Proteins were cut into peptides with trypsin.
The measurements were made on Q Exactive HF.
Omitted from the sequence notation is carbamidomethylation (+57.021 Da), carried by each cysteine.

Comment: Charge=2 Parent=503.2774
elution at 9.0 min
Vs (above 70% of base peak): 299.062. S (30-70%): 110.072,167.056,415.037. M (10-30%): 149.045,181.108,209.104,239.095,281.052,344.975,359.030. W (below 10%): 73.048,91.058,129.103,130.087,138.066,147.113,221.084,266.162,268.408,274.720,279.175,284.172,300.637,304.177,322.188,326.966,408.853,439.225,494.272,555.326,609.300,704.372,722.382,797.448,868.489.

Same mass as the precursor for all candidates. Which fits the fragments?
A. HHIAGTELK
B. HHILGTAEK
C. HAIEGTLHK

Best fit: C
b and y ions matched: 2 for A, 2 for B and 9 for C.

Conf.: 0.99
Annotated peaks:
  110.072 Imm-H
  209.104 b2
  181.108 a2
  284.172 y2
  266.162 y2-H2O
  797.448 y7
  868.489 y8
  722.382 b7
  494.272 precursor-H2O^2
  304.177 b3-H2O
  704.372 b7-H2O
  609.300 b6
  555.326 y5
  322.188 b3
  129.103 y1-H2O
  147.113 y1
  130.087 y1-NH3